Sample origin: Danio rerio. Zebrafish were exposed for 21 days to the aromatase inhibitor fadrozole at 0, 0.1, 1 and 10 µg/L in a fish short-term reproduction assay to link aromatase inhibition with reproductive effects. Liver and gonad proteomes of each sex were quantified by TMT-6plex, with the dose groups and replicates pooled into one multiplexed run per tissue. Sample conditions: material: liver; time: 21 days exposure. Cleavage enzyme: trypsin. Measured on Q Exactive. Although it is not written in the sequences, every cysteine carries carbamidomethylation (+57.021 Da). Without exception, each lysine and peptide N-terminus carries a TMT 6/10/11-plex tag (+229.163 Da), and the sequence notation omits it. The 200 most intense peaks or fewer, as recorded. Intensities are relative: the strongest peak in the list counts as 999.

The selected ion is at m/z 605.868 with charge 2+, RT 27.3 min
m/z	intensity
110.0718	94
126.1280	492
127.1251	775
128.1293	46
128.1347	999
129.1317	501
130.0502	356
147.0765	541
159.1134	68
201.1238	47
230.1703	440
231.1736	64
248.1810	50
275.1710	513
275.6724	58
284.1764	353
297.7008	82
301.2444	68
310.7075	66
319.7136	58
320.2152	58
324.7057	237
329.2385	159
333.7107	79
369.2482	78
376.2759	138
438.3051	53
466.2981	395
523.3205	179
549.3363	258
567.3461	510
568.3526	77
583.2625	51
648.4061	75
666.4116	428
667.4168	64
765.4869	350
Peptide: VHTVVISVQ
Certainty: 99%
Explained intensity: 76%; Cleavage: one end was not made by the enzyme
Fragment assignments:
mz,ion
128.13,tag reporter
127.13,tag reporter
147.08,y1
567.35,b3
129.13,tag reporter
126.13,tag reporter
230.17,tag ion
666.41,b4
466.30,b2
765.49,b5
549.34,b3-H2O
324.71,b4-H2O++
329.24,b1
110.07,imm H
333.71,b4++
568.35,b3 isotope
648.41,b4-H2O
301.24,a1
231.17,tag ion isotope
667.42,b4 isotope
438.31,a2
201.12,TV internal
128.13,tag reporter